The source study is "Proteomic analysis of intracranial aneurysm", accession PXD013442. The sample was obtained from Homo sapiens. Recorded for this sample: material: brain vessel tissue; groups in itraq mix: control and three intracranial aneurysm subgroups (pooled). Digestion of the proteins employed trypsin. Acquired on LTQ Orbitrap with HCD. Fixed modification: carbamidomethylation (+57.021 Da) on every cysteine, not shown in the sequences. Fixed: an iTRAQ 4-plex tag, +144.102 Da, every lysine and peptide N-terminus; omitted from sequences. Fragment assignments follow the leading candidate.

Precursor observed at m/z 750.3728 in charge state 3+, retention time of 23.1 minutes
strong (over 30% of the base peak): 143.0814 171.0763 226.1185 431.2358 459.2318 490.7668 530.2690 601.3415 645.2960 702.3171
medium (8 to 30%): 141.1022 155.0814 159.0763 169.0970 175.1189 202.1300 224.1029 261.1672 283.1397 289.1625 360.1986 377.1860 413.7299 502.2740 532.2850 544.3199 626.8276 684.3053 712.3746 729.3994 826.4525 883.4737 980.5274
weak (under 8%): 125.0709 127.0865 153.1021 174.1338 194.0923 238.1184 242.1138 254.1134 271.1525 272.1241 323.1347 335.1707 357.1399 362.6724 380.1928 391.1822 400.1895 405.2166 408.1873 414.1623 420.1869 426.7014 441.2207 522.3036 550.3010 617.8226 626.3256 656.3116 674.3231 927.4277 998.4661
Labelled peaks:
int GP-CO	127.0865
int PA-CO	141.1022
int P(ox)G-CO	143.0814
int GP	155.0814
int GT	159.0763
int PA	169.0970
int P(ox)G	171.0763
a1	174.1338
y1	175.1189
b1	202.1300
int PQ	226.1185
int P(ox)GA	242.1138
int P(ox)GT-H2O	254.1134
a2	261.1672
b2-H2O	271.1525
int P(ox)GT	272.1241
int GPQ	283.1397
b2	289.1625
int P(ox)GAD	357.1399
y3	360.1986
int PGPQ	380.1928
y8-NH3++	405.2166
y8++	413.7299
int P(ox)GADG	414.1623
y4	431.2358
b4-H2O	441.2207
b4	459.2318
y10++	490.7668
a5	502.2740
b5	530.2690
y11-H2O++	532.2850
y5	544.3199
int PGPQGI	550.3010
y6	601.3415
y13++	626.3256
y13++ 13C	626.8276
b6	645.2960
a7	674.3231
b7-H2O	684.3053
b7	702.3171
y7-NH3	712.3746
y7	729.3994
y8	826.4525
y9	883.4737
b10	927.4277
y10	980.5274
b11	998.4661
Best hit: GSP(ox)GADGPAGAP(ox)GTPGPQGIAGQR
Confidence: 75%
Neutral mass: 2248.097 Da